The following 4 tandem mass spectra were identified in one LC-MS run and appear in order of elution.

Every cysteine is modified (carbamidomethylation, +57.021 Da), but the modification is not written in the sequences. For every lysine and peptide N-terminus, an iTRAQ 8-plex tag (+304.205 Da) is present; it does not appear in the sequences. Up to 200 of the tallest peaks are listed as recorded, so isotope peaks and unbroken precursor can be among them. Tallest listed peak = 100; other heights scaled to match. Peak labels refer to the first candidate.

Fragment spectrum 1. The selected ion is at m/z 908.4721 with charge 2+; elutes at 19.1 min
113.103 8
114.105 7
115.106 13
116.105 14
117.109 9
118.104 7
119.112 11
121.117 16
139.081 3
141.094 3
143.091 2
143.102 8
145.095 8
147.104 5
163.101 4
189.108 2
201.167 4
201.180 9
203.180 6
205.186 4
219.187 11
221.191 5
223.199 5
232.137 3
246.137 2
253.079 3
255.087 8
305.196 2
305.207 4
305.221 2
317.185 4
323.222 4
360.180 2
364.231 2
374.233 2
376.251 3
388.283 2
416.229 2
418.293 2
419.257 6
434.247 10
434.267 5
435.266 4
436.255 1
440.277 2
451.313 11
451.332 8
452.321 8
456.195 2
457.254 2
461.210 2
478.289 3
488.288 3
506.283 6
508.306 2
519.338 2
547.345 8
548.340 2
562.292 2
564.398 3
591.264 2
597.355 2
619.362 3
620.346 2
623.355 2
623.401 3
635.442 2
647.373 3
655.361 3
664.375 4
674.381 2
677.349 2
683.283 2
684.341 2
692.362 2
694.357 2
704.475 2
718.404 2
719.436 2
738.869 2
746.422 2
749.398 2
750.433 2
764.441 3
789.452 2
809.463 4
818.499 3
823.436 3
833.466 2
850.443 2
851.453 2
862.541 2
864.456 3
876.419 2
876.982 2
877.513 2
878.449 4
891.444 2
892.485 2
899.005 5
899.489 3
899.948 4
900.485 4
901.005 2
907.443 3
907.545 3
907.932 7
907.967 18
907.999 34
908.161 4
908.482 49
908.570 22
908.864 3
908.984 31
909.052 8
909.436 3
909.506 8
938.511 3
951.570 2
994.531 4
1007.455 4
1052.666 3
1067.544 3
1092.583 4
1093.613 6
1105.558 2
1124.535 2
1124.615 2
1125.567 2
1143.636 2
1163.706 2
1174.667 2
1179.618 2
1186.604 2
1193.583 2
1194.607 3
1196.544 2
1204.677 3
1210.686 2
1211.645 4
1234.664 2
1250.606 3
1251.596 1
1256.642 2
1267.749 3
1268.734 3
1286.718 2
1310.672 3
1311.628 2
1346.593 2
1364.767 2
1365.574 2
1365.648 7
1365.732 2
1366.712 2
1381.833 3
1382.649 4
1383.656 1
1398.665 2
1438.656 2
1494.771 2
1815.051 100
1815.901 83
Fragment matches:
m/z 451.313: y1 +K
m/z 623.355: y3 +GD
m/z 1067.544: y6 +EEW
m/z 1124.535: y7 +G
m/z 419.257: b1 +N
m/z 506.283: b2 +S
m/z 692.362: b3 +W
m/z 1007.455: b6 +GEE
m/z 1365.574: b9 +WGD
m/z 548.340: y2-18
m/z 478.289: a2
m/z 664.375: a3
m/z 899.948: precursor-17^2
m/z 1815.901: precursor
m/z 113.103: tag reporter
m/z 114.105: tag reporter
m/z 115.106: tag reporter
m/z 116.105: tag reporter
m/z 117.109: tag reporter
m/z 118.104: tag reporter
m/z 119.112: tag reporter
m/z 121.117: tag reporter
Candidate sequences:
  NSWGEEWGDK (strong)
Intensity explained: 24%; Organism: Arachis hypogaea

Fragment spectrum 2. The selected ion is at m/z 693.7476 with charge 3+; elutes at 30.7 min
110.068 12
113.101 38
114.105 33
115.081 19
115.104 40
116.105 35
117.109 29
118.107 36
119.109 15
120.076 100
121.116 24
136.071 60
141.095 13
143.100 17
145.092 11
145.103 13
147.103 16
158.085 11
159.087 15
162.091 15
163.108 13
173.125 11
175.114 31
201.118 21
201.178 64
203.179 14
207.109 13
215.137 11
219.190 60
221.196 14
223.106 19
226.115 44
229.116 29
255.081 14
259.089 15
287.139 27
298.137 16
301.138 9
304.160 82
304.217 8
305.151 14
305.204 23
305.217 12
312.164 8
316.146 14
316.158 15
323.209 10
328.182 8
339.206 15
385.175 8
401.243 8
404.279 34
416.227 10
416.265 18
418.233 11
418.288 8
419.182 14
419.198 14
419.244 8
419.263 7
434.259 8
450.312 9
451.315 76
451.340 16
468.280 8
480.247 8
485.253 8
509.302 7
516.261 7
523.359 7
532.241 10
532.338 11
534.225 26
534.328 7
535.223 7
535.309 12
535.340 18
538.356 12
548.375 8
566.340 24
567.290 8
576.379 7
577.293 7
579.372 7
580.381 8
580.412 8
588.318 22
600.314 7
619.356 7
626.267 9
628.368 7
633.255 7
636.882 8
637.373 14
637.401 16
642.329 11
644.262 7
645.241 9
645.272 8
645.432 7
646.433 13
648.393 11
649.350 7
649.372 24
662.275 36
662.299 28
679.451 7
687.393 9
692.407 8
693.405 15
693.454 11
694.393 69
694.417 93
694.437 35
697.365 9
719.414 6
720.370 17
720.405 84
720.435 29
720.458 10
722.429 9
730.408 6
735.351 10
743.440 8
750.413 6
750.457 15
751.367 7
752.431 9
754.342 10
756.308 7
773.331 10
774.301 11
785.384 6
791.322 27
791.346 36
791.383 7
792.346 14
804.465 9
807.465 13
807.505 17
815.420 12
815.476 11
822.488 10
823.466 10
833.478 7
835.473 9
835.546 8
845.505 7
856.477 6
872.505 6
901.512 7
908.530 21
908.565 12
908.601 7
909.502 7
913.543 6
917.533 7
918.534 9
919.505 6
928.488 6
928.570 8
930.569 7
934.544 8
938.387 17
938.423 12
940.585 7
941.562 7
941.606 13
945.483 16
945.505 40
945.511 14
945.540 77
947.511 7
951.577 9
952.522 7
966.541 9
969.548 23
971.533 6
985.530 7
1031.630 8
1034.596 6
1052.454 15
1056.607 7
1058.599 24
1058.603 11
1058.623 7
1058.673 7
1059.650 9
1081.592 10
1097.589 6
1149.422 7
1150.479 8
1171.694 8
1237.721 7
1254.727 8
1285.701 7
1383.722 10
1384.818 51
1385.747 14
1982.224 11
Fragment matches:
m/z 451.315: y1 +K
m/z 566.340: y2 +D
m/z 637.373: y3 +A
m/z 908.530: y6 +TIG
m/z 404.279: b1 +V
m/z 535.309: b2 +M
m/z 649.372: b4 +GG
m/z 720.405: b5 +A
m/z 945.511: b7 +PQ
m/z 1058.599: b8 +L
m/z 1171.694: b9 +I
m/z 928.488: b7-17
m/z 1254.727: b10-18
m/z 692.407: a5
m/z 113.101: tag reporter
m/z 114.105: tag reporter
m/z 115.104: tag reporter
m/z 116.105: tag reporter
m/z 117.109: tag reporter
m/z 118.107: tag reporter
m/z 119.109: tag reporter
m/z 121.116: tag reporter
Candidate sequences:
  VMGGAPQLITIGADK (very strong)
Intensity explained: 19%; Organism: Arachis hypogaea

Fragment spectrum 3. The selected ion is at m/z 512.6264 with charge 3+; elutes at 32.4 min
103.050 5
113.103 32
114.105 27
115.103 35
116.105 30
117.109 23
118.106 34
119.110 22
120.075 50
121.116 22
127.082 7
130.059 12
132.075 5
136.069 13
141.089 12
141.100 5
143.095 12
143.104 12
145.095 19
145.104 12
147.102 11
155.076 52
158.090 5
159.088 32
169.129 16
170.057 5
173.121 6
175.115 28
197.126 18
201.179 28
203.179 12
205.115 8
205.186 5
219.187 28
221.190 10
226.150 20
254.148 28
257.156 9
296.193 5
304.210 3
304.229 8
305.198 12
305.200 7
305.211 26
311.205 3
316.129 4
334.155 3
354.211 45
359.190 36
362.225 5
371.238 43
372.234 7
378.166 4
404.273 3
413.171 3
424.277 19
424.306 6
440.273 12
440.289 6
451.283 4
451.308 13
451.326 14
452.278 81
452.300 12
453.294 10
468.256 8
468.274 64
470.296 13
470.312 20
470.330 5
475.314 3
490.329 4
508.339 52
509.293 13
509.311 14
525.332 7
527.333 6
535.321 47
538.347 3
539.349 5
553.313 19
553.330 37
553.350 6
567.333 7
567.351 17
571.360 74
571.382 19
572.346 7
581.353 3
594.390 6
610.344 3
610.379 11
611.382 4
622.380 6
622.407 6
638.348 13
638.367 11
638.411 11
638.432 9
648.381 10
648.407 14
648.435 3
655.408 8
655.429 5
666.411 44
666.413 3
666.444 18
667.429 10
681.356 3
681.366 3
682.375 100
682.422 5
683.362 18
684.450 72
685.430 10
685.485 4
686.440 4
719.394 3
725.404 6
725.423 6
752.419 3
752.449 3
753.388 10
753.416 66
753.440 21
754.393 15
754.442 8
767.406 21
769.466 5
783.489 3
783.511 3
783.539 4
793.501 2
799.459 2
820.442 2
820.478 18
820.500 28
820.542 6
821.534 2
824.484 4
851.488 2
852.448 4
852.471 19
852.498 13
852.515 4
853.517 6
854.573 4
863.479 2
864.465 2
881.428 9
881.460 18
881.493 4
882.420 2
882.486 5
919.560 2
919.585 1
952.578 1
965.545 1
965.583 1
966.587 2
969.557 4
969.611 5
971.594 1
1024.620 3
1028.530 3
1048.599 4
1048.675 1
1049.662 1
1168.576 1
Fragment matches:
m/z 451.326: y1 +K
m/z 508.339: y2 +G
m/z 655.408: y3 +F
m/z 769.466: y4 +N
m/z 257.156: y4^3
m/z 452.278: b1 +F
m/z 638.367: b2 +W
m/z 767.406: b3 +E
m/z 881.460: b4 +N
m/z 1028.530: b5 +F
m/z 490.329: y2-18
m/z 752.419: y4-17
m/z 610.379: a2
m/z 113.103: tag reporter
m/z 114.105: tag reporter
m/z 115.103: tag reporter
m/z 116.105: tag reporter
m/z 117.109: tag reporter
m/z 118.106: tag reporter
m/z 119.110: tag reporter
m/z 121.116: tag reporter
m/z 611.382: a2 M+1
Candidate sequences:
  FWENFGK (strong)
Intensity explained: 20%
Looks chimeric with: YVDAVLTVPVR/3 at m/z 512.64, with y4 470.312, b2 567.351, y5 571.360, b3 682.375, y6 684.450, b4 753.416, y7 783.511

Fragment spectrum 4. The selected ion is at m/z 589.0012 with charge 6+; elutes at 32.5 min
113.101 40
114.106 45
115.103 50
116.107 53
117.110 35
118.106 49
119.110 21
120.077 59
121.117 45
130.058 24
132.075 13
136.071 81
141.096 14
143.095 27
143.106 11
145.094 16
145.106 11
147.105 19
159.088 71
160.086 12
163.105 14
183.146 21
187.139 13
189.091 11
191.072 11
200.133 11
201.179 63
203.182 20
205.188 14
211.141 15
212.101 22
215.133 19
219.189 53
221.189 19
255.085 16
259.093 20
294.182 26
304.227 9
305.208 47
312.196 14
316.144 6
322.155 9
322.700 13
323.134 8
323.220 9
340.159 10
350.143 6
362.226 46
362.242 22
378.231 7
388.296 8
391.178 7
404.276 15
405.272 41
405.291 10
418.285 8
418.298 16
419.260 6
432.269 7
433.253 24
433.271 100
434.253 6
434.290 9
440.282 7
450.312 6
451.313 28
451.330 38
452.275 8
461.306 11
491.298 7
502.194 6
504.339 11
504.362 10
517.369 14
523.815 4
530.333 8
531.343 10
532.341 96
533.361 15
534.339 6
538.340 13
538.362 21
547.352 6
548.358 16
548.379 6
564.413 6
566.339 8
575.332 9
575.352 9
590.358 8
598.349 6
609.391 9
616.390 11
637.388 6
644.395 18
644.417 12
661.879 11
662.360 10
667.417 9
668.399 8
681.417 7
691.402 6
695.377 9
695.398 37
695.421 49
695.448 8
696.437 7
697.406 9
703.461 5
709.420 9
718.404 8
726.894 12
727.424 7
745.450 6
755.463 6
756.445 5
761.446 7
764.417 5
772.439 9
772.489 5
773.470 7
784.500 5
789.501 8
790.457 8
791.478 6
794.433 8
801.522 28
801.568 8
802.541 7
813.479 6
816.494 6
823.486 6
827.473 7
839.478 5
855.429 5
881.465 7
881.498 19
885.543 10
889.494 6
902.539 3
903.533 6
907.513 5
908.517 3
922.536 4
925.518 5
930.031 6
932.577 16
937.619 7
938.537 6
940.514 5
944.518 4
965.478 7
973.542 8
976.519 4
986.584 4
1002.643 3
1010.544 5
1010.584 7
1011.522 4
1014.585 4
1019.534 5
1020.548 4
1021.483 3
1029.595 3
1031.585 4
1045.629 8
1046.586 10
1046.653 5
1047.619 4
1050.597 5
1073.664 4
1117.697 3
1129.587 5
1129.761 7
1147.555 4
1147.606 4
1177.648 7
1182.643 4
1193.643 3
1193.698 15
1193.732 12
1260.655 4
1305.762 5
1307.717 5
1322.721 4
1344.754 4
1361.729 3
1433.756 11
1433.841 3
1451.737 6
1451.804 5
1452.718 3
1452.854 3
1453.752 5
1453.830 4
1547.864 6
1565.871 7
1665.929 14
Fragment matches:
m/z 451.313: y1 +K
m/z 548.379: y2 +P
m/z 801.522: y4 +PR
m/z 932.577: y5 +M
m/z 523.815: y6^2 +N
m/z 1193.698: y7 +F
m/z 1322.721: y8 +E
m/z 1665.929: y11 +TIE
m/z 938.537: y13^2 +PL
m/z 362.242: b1 +G
m/z 433.271: b2 +A
m/z 532.341: b3 +V
m/z 695.398: b4 +Y
m/z 881.498: b5 +W
m/z 1010.544: b6 +E
m/z 827.473: b9^2 +PNK
m/z 434.290: y1-17
m/z 531.343: y2-17
m/z 784.500: y4-17
m/z 1029.595: y6-17
m/z 1433.756: y9-18
m/z 405.272: a2
m/z 504.339: a3
m/z 113.101: tag reporter
m/z 114.106: tag reporter
m/z 115.103: tag reporter
m/z 116.107: tag reporter
m/z 117.110: tag reporter
m/z 118.106: tag reporter
m/z 119.110: tag reporter
m/z 121.117: tag reporter
Candidate sequences:
  GAVYWEPNKPLTIEEFNMPRPK (strong)
Intensity explained: 31%; Organism: Arachis hypogaea

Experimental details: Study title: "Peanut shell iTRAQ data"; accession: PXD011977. The material is from Arachis hypogaea. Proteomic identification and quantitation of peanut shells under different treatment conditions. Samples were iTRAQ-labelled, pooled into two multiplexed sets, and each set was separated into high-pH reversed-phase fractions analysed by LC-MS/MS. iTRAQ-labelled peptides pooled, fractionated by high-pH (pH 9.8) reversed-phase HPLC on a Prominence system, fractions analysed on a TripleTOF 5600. The sample was digested using trypsin. MS instrument: TripleTOF 5600.